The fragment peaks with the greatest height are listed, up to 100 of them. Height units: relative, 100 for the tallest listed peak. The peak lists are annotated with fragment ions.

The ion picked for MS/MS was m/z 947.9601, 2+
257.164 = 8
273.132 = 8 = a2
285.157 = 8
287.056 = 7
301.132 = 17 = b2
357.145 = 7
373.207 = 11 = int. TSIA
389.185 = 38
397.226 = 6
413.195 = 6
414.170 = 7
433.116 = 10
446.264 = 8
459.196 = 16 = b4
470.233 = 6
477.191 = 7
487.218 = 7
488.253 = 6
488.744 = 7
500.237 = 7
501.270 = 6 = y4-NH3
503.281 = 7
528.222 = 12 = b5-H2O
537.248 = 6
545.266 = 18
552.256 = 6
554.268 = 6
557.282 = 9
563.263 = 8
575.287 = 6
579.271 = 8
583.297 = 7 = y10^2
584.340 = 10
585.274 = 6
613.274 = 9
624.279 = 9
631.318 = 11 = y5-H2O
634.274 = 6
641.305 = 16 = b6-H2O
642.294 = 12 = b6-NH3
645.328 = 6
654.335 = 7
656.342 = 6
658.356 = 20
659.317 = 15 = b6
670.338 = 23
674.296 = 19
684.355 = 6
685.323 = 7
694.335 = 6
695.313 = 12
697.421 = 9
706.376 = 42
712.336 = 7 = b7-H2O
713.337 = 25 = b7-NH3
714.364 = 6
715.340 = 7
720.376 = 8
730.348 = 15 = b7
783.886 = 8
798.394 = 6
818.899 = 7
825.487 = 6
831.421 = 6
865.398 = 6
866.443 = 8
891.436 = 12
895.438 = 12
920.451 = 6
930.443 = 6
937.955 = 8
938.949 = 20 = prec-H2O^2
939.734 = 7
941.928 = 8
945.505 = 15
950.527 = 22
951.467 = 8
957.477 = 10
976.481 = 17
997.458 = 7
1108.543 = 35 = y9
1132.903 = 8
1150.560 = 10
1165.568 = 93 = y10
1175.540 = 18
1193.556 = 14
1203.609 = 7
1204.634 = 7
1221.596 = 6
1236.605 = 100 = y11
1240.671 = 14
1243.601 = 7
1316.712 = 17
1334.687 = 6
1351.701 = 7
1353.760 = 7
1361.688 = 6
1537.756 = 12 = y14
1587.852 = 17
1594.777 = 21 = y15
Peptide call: NWGTSIAGPNTFMETLR [90%]
Formula: C83H127N23O26S
Precursor neutral mass: 1893.906 Da

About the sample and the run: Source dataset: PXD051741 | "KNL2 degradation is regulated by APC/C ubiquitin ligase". The sample was taken from Arabidopsis thaliana. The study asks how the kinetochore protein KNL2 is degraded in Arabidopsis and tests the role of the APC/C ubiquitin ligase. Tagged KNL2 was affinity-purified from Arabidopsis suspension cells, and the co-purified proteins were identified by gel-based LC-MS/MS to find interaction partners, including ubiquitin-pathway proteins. Sample details: extract: IgG bead affinity purification, in-gel tryptic digest. Proteins were subjected to digestion with trypsin. These spectra were measured on maXis.